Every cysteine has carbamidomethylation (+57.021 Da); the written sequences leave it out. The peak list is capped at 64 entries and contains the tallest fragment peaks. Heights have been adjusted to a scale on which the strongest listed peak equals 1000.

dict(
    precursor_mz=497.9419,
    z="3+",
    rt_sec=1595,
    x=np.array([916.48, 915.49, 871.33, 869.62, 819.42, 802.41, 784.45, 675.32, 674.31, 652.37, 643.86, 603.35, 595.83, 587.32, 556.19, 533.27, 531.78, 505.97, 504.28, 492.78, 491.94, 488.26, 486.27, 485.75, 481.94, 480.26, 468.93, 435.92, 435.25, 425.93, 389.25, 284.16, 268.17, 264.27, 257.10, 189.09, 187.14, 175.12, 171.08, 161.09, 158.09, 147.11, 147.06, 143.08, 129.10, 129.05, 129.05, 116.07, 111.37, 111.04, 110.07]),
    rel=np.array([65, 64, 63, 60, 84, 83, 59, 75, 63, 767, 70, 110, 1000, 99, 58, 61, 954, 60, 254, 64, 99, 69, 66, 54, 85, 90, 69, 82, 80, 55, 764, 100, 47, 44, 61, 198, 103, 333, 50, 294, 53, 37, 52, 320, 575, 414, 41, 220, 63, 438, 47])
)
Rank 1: STLKSRSEVDLTR
Confidence in the match: high
Other contenders: none
Formula: C61H110N20O23; Theoretical neutral mass: 1490.8053 Da; Mass error: -0.9 ppm; Share of listed intensity explained: 60%; Protein: GMP reductase 2 (GMPR2, Q9P2T1); Location: 22-34; Organism: Homo sapiens; Measured neutral mass: 1490.804 Da; Residues the ladder does not order: S7-E8, L11-T12
Annotated peaks: 158.09 y1-17, 161.09 a2, 171.08 b2-18, 175.12 y1, 189.09 b2, 284.16 b3-18, 389.25 y3, 435.25 y11(3+), 468.93 y12(3+), 486.27 y4-18, 488.26 y8(2+), 491.94 parent-18(3+), 504.28 y4, 531.78 y9(2+), 587.32 y10-17(2+), 595.83 y10(2+), 603.35 y5, 643.86 y11-17(2+), 652.37 y11(2+), 819.42 y7

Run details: The sample is from Homo sapiens. The digestion used trypsin. Note that fragmentation was by HCD.